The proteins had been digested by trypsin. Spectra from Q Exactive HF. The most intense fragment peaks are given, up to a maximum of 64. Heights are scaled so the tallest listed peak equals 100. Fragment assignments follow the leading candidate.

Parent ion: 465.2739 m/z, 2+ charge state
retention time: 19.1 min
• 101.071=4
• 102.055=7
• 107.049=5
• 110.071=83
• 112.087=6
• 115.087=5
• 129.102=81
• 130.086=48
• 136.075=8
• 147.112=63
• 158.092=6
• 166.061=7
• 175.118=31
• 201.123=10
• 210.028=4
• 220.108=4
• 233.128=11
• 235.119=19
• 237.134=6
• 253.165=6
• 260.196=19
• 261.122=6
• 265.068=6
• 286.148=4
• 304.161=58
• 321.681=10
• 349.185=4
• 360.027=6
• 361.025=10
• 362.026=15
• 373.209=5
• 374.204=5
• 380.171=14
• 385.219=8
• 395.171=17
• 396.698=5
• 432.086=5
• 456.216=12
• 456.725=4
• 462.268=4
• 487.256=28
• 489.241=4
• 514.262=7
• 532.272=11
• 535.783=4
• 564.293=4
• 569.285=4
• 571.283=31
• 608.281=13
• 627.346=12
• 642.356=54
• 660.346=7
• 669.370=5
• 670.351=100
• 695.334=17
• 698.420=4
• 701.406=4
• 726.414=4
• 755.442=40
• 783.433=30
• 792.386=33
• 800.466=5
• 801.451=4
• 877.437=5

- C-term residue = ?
  That is lysine (K).

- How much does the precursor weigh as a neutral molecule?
  928.533 Da, calculated as (m/z − 1.00728) × 2.

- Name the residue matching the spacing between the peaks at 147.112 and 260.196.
  The distance between the peaks is 113.084, which fits the residue mass of leucine or isoleucine (L/I), 113.084.

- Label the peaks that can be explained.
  [(147.112, "y1 +K"), (260.196, "y2 +I"), (385.219, "b3 +LRD"), (514.262, "b4 +E"), (571.283, "b5 +G"), (286.148, "b5^2"), (670.351, "b6 +V"), (783.433, "b7 +I"), (129.102, "y1-H2O"), (130.086, "y1-NH3"), (253.165, "b2-NH3"), (642.356, "a6"), (755.442, "a7"), (102.055, "immonium E"), (112.087, "immonium R-NH3")]

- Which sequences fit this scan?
  LRDEGVIK
Estimated confidence: 99%